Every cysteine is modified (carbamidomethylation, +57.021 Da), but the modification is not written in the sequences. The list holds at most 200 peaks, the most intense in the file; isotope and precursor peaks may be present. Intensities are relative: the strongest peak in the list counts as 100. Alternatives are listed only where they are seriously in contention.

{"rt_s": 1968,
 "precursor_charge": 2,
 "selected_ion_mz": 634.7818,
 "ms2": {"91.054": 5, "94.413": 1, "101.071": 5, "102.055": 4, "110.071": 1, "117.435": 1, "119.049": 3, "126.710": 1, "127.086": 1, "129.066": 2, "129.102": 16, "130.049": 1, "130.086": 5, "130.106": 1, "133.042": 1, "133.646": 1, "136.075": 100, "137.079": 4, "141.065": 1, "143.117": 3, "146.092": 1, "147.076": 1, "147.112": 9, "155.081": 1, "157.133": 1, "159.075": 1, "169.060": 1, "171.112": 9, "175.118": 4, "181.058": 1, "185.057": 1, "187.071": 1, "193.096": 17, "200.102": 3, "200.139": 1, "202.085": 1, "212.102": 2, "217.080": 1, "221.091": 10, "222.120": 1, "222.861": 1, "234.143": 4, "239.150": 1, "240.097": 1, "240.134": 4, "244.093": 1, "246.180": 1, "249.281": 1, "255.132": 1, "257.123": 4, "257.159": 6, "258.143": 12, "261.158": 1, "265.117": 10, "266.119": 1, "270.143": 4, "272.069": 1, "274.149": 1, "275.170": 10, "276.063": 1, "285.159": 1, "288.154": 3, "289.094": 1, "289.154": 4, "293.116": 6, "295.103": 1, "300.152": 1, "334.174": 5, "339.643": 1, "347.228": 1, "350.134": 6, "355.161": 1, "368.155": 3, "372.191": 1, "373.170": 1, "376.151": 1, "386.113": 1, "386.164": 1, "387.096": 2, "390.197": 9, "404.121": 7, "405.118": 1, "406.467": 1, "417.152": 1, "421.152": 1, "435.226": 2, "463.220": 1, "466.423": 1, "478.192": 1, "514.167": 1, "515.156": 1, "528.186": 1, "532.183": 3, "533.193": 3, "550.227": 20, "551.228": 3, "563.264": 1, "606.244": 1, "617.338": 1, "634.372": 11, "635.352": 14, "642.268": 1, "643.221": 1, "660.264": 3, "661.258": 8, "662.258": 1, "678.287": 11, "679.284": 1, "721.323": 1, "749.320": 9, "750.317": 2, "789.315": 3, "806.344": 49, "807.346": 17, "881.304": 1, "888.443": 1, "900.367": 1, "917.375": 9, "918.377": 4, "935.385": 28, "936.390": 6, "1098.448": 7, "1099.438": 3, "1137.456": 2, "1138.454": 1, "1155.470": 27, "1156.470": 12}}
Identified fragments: 101.071 (imm. Q), 102.055 (imm. E), 129.066 (GA internal), 129.102 (y_1-H2O), 130.086 (y_1-NH3), 130.106 (y_1-H2O isotope), 133.042 (imm. C(cam)), 136.075 (imm. Y), 137.079 (imm. Y isotope), 143.117 (a_2), 147.112 (y_1), 159.075 (EG-CO internal), 169.060 (EG-H2O internal), 171.112 (b_2), 187.071 (EG internal), 193.096 (GY-CO internal), 200.102 (AQ internal), 221.091 (GY internal), 244.093 (DQ internal), 257.123 (GAQ internal), 257.159 (y_2-H2O), 258.143 (y_2-NH3), 275.170 (y_2), 276.063 (CD internal), 289.094 (QC internal), 334.174 (b_3), 339.643 (y_5^2), 350.134 (GYE internal), 373.170 (y_3-NH3), 386.164 (EGAQ internal), 390.197 (y_3), 404.121 (QCD internal), 417.152 (GAQC internal), 463.220 (b_4), 532.183 (QCDQ internal), 550.227 (y_4), 551.228 (y_4 isotope), 661.258 (y_5-NH3), 662.258 (y_5-NH3 isotope), 678.287 (y_5), 749.320 (y_6), 750.317 (y_6 isotope), 789.315 (y_7-NH3), 806.344 (y_7), 807.346 (y_7 isotope), 917.375 (y_8-H2O), 918.377 (y_8-H2O isotope), 935.385 (y_8), 936.390 (y_8 isotope), 1098.448 (y_9), 1137.456 (y_10-H2O), 1138.454 (y_10-H2O isotope), 1155.470 (y_10), 1156.470 (y_10 isotope)
Top hit: IGYEGAQCDQK, very high
Mods: only the fixed ones
Calculated mass: 1267.5503 Da
Cleavages seen: 10 of 10

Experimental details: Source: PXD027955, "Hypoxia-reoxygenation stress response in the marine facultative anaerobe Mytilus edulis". The material is from Mytilus edulis. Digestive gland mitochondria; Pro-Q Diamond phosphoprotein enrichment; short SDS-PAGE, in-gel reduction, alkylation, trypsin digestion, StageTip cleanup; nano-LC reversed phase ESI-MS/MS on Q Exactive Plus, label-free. The sample: material: digestive gland mitochondria; extract: phosphoprotein enrichment; treatment: normoxic control. The digestion used trypsin.